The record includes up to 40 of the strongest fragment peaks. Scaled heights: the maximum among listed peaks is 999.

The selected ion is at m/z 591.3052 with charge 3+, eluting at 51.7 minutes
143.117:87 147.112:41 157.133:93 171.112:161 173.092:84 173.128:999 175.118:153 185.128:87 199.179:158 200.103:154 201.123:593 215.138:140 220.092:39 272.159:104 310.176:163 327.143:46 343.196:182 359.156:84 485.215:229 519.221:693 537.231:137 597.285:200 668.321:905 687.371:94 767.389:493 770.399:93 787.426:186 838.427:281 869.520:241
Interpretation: TVAAIAAGDYAVASEAYK via the M+1 peak (prob. 99%)
Theoretical neutral mass: 1769.8836 Da | Matched intensity: 68% | Bond coverage: 10 of 17 | Order not fixed by the main ion series: T1-V2, I5-D9, S14-A16
Peaks accounted for: 143.117 [int(VA-CO)], 147.112 [y1], 157.133 [int(AI-CO)], 171.112 [int(VA)], 173.128 [a2], 185.128 [int(AI)], 200.103 [int(AAG)], 201.123 [b2], 272.159 [b3], 310.176 [y2], 343.196 [b4], 359.156 [int(ASEA)], 597.285 [y5], 668.321 [y6], 767.389 [y7], 770.399 [b9], 838.427 [y8]

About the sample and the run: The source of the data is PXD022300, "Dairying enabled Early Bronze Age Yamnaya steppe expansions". Recorded for this sample: organism: Homo sapiens; material: dental calculus (ancient). Digestion was done with trypsin. Mass spectrometer: Q Exactive HF.